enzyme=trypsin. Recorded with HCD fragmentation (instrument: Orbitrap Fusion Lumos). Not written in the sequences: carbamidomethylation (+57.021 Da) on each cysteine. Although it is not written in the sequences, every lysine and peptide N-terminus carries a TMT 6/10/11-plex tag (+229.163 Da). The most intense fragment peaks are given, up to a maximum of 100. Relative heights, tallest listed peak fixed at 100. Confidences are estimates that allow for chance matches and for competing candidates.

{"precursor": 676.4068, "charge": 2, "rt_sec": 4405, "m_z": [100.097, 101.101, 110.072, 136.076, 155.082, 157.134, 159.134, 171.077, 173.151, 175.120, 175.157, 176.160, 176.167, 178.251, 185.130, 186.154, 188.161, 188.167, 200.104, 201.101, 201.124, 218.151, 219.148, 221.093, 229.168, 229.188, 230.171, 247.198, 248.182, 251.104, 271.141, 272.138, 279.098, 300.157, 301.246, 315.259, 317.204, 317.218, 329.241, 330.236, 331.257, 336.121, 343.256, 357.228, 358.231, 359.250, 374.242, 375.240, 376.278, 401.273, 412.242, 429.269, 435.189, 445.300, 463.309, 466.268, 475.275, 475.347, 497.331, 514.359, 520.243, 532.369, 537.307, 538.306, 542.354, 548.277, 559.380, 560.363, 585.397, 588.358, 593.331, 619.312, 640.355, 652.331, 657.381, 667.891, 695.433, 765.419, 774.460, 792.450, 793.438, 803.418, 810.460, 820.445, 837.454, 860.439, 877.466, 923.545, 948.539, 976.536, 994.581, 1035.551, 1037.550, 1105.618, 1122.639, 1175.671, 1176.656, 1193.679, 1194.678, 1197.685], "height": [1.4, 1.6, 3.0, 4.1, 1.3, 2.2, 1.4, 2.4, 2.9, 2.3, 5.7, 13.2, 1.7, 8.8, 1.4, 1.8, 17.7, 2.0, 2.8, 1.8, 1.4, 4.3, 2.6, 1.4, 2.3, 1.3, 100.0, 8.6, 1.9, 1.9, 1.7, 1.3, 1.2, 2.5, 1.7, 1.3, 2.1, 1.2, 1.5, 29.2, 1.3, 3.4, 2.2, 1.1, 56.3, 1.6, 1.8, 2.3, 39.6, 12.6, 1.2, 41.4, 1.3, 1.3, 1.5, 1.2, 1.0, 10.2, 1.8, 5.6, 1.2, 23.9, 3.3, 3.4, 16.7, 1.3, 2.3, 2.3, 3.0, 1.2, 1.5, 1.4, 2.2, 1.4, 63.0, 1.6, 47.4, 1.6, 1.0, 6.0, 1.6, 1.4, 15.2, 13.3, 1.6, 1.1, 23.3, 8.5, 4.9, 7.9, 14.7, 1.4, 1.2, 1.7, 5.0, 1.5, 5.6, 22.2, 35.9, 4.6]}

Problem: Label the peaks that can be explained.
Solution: 376.278: y1 | 475.347: y2 | 532.369: y3 | 695.433: y4 | 810.460: y5 | 923.545: y6 | 994.581: y7 | 358.231: b1 | 429.269: b2 | 542.354: b3 | 657.381: b4 | 820.445: b5 | 877.466: b6 | 976.536: b7 | 359.250: y1-NH3 | 792.450: y5-H2O | 793.438: y5-NH3 | 412.242: b2-NH3 | 640.355: b4-NH3 | 803.418: b5-NH3 | 860.439: b6-NH3 | 330.236: a1 | 401.273: a2 | 514.359: a3 | 948.539: a7 | 667.891: precursor-NH3(2+) | 157.134: internal AL-CO | 185.130: internal AL | 221.093: internal YG | 251.104: internal DY-CO | 279.098: internal DY | 300.157: internal ALD | 336.121: internal DYG | 435.189: internal DYGV | 136.076: imm(Y) | 230.171: whole tag

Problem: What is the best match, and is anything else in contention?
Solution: QALDYGVK [99%]

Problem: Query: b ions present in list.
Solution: b1, b2, b3, b4, b5, b6 and b7.

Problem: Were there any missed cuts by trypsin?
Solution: No site was missed.

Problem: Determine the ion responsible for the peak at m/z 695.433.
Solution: m/z 695.433, ion y4, the last 4 residues (YGVK), charge 1+.